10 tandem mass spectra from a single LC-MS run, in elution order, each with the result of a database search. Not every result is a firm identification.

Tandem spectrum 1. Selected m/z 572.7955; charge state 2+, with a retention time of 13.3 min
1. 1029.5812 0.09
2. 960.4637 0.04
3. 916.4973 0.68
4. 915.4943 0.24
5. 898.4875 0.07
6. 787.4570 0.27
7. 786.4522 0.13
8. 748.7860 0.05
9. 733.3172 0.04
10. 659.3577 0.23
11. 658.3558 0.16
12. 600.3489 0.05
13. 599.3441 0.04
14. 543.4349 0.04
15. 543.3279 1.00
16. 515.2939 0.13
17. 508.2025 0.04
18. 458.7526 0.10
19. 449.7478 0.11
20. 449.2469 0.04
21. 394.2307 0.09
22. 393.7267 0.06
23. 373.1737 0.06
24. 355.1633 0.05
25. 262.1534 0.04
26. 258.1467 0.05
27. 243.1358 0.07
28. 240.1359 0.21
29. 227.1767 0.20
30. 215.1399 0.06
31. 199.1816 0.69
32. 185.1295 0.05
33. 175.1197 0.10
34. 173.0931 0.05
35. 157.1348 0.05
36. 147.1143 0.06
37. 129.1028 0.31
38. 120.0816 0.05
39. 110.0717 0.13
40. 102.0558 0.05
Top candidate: AILNHEEYR (confidence 0.90)
Mods: none
Share of listed intensity explained: 8%
Protein's organism: Saccharomyces cerevisiae
Residues whose order the peaks leave open: A1-I2, L3-N4, H5-Y8
Peak labels: immonium H at 110.0717, y1 at 175.1197, a2 at 157.1348, b2 at 185.1295, immonium E at 102.0558, y7 at 960.4637, y5 at 733.3172

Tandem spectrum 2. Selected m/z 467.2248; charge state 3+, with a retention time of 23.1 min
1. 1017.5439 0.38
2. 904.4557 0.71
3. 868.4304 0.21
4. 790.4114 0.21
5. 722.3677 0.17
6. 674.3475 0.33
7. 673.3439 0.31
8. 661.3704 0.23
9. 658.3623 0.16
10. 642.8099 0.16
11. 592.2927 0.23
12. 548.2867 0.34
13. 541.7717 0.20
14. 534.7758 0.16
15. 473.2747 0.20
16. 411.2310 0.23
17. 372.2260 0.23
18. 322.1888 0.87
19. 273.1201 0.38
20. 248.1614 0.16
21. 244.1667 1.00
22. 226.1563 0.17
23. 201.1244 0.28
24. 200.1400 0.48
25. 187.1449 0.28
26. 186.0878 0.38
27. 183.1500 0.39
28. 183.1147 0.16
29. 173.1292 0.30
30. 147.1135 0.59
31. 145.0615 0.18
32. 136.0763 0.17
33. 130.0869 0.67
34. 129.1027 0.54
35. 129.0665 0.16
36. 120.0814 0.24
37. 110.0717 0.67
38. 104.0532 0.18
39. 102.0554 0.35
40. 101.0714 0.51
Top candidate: TTDPDHIENVMK (confidence 0.60)
Peak labels: immonium H at 110.0717, y1-17 at 130.0869, y1 at 147.1135, y1-18 at 129.1027, immonium E at 102.0554, y9(2+) at 541.7717, immonium M at 104.0532

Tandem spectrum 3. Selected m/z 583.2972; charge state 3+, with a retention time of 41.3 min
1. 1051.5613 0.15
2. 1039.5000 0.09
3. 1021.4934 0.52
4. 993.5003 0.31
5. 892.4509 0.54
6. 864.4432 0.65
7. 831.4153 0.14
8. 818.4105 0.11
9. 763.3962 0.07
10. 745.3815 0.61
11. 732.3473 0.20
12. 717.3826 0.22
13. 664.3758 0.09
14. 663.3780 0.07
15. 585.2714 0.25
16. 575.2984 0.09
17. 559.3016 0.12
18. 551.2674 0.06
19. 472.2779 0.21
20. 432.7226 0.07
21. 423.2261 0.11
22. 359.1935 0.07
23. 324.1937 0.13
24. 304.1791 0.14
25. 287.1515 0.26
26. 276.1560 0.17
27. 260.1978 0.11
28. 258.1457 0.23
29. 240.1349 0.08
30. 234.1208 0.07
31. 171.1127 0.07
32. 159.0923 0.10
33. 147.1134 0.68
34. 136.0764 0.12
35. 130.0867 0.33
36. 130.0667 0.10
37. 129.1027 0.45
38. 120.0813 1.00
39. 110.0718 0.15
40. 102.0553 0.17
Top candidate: RANNEFVVTNMPLDK (confidence 0.90)
Mods: none
Share of listed intensity explained: 39%
Protein's organism: Saccharomyces cerevisiae
Residues whose order the peaks leave open: R1-E5, T9-M11, P12-D14
Peak labels: immonium F at 120.0813, y1 at 147.1134, y1-18 at 129.1027, y1-17 at 130.0867, b5 at 585.2714, y4 at 472.2779, b6 at 732.3473, immonium E at 102.0553, b7 at 831.4153, y7 at 818.4105

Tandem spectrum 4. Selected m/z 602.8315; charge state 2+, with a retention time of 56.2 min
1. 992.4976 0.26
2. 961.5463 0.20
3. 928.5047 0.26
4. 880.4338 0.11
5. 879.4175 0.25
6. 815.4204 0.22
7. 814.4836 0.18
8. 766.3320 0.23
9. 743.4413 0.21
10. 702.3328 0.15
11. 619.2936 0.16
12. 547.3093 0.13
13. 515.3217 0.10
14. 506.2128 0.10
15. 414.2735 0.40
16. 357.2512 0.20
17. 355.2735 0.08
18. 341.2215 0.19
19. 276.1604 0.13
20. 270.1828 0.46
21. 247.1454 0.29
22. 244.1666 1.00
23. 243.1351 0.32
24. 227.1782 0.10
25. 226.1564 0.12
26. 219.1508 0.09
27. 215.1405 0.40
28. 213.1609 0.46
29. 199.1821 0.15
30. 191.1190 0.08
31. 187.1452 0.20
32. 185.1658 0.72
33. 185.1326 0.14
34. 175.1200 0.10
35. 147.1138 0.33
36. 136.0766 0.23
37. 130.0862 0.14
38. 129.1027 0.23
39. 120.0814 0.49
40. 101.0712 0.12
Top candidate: VLLLM(ox)LDDEK (confidence 0.99)
Mods: oxidation on M5
Share of listed intensity explained: 39%
Protein's organism: Saccharomyces cerevisiae
Residues whose order the peaks leave open: V1-L2
Peak labels: a2 at 185.1658, b2 at 213.1609, y1 at 147.1138, y8-64 at 928.5047, y8 at 992.4976, y7 at 879.4175, y1-18 at 129.1027, y6 at 766.3320, y7-64 at 815.4204, b7 at 814.4836, y5 at 619.2936, y6-64 at 702.3328, y1-17 at 130.0862, y2 at 276.1604, y4 at 506.2128

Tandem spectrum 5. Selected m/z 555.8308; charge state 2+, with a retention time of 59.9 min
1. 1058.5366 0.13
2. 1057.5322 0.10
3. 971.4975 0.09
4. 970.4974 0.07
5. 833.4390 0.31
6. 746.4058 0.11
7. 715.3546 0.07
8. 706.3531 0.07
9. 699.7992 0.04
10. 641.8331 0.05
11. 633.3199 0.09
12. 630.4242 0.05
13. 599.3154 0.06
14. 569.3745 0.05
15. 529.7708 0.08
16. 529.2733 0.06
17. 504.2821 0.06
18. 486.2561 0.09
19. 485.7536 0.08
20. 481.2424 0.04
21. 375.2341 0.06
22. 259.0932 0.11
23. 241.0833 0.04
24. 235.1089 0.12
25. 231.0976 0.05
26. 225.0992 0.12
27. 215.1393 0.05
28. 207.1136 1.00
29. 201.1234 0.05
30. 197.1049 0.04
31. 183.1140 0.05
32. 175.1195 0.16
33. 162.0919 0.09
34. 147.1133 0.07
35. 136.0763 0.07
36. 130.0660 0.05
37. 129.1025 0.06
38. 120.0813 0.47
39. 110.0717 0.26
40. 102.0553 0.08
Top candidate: (pyro)-QVGNVATVLVK (confidence 0.60)
Peak labels: y1 at 147.1133, y1-18 at 129.1025, y6 at 630.4242, a2 at 183.1140, b5 at 481.2424
Likely interfering peptide: SFEEISHSLEESLR (3+), giving y1 at 175.1195, b2 at 235.1089, y3 at 375.2341, y5 at 633.3199, y6 at 746.4058, y7 at 833.4390, y8 at 970.4974, y9 at 1057.5322

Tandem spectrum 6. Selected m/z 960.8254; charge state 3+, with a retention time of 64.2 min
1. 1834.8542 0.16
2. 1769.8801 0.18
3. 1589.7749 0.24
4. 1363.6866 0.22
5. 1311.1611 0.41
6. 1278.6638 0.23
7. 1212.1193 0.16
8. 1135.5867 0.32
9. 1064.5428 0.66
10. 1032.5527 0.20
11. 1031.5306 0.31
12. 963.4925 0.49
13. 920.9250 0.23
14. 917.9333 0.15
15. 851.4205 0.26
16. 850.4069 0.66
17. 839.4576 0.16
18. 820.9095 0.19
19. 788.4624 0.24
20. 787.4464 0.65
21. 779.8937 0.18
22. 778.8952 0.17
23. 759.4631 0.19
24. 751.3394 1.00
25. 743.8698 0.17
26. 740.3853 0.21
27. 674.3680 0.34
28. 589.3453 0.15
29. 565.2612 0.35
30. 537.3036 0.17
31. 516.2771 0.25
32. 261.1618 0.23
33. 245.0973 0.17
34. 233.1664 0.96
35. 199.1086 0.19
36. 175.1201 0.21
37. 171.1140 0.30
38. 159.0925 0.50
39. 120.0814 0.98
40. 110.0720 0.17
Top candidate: FLPTGPIAHLPM(ox)PENNATLVWSSSER (confidence 0.90)
Mods: oxidation on M12
Share of listed intensity explained: 62%
Protein's organism: Saccharomyces cerevisiae
Residues whose order the peaks leave open: F1-L2, P3-G5, P6-M12, P13-E14, S22-E25
Peak labels: y6 at 751.3394, immonium F at 120.0814, a2 at 233.1664, y9 at 1064.5428, y7 at 850.4069, immonium W at 159.0925, y8 at 963.4925, y5 at 565.2612, y10 at 1135.5867, int(PT-28) at 171.1140, b5 at 516.2771, y14 at 1589.7749, b2 at 261.1618, y12 at 1363.6866, y1 at 175.1201, int(PT) at 199.1086, int(PM(ox)) at 245.0973, int(PTGPIA) at 537.3036, immonium H at 110.0720

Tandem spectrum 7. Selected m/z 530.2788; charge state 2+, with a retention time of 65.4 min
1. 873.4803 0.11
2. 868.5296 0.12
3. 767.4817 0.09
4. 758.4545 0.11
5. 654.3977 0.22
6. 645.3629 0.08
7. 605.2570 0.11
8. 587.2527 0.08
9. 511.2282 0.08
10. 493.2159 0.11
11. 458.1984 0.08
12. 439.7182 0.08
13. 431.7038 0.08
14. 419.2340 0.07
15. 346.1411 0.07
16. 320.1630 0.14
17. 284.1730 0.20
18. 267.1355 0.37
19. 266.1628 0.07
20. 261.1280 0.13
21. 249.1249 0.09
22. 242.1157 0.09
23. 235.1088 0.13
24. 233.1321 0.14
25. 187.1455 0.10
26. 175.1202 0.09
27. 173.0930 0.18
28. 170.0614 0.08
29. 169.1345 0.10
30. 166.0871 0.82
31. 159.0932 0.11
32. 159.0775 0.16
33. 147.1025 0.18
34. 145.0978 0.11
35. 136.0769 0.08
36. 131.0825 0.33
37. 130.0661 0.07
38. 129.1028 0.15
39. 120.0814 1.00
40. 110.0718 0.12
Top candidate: WDIEEVIR (confidence 0.90)
Mods: none
Share of listed intensity explained: 8%
Protein's organism: Saccharomyces cerevisiae
Residues whose order the peaks leave open: E4-I7
Peak labels: y7 at 873.4803, immonium W at 159.0932, y6 at 758.4545, y1 at 175.1202, y5 at 645.3629

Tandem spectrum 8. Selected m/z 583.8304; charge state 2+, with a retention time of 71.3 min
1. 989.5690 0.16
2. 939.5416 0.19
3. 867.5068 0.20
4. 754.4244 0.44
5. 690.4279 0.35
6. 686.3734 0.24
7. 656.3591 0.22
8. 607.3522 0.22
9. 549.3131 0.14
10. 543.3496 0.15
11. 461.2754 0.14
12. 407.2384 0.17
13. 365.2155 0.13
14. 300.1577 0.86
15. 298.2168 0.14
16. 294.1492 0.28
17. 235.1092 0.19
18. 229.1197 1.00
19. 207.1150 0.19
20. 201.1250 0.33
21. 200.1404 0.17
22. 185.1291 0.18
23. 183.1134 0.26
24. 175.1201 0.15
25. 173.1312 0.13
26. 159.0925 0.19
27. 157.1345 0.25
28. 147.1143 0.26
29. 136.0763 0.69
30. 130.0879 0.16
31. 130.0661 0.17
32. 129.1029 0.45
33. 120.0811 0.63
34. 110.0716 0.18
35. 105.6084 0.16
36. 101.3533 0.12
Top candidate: LDALFSIIM(ox)K (confidence 0.99)
Mods: oxidation on M9
Share of listed intensity explained: 64%
Protein's organism: Saccharomyces cerevisiae
Residues whose order the peaks leave open: L1-D2, S6-I7
Peak labels: b2 at 229.1197, b3 at 300.1577, immonium F at 120.0811, y1-18 at 129.1029, y6 at 754.4244, y6-64 at 690.4279, a2 at 201.1250, y2 at 294.1492, y1 at 147.1143, int(AL-28) at 157.1345, y5 at 607.3522, y7 at 867.5068, int(FS) at 235.1092, int(FS-28) at 207.1150, int(AL) at 185.1291, y3 at 407.2384, y1-17 at 130.0879, y9-64 at 989.5690

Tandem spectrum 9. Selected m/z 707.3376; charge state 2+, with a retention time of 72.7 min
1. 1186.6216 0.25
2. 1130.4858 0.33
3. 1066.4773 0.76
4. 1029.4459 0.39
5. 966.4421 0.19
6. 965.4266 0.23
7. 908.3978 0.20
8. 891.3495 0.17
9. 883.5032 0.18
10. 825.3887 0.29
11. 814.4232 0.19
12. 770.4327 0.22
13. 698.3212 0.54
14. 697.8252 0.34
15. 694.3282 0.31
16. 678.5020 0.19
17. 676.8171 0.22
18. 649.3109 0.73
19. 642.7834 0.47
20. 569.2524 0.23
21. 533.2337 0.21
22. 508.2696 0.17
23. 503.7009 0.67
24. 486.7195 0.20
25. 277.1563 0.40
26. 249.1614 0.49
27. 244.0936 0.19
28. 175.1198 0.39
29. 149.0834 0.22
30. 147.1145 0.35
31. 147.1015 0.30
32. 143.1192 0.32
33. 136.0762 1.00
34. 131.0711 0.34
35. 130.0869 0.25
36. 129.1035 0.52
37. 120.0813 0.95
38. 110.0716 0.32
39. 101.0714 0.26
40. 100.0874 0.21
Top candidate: GLITGM(ox)MGEWFR (confidence 0.80); else GLITGMM(ox)GEWFR (confidence 0.10)
Protein's organism: Saccharomyces cerevisiae
Peak labels (first sequence): immonium F at 120.0813, y9-64 at 1066.4773, precursor-18(2+) at 698.3212, y8 at 1029.4459, y1 at 175.1198, y9 at 1130.4858, a2 at 143.1192, y5 at 694.3282, y6 at 825.3887, y3 at 508.2696

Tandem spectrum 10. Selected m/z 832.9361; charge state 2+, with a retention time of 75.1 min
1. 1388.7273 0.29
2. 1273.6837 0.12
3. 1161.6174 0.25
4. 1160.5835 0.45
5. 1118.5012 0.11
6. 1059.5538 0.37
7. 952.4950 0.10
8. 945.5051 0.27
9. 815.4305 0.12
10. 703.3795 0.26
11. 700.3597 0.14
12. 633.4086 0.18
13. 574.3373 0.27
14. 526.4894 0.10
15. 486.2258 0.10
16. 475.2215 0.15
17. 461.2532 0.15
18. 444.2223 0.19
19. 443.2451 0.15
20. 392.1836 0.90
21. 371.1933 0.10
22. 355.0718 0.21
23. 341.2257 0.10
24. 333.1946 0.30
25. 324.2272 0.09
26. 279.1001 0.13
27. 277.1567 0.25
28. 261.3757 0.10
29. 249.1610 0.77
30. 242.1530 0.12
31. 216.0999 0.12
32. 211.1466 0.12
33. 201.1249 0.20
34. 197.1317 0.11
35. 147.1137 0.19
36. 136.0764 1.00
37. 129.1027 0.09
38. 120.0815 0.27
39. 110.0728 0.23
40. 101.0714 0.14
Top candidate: LYDLTNIEELQWK (confidence 0.99)
Mods: none
Share of listed intensity explained: 69%
Protein's organism: Saccharomyces cerevisiae
Residues whose order the peaks leave open: L1-Y2, L4-T5, I7-E8
Peak labels: immonium Y at 136.0764, b3 at 392.1836, a2 at 249.1610, y8 at 1059.5538, y2 at 333.1946, y11 at 1388.7273, y4 at 574.3373, y7 at 945.5051, y5 at 703.3795, b2 at 277.1567, y3-17 at 444.2223, y1 at 147.1137, y3 at 461.2532, y3-18 at 443.2451, immonium Q at 101.0714, int(YD) at 279.1001, y10 at 1273.6837, b7-18 at 815.4305, int(LQ) at 242.1530, int(TN) at 216.0999, int(ELQ) at 371.1933, int(NIEE) at 486.2258, y1-18 at 129.1027

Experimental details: Species: Saccharomyces cerevisiae. For digestion, trypsin was used. The peptide ions were fragmented by HCD.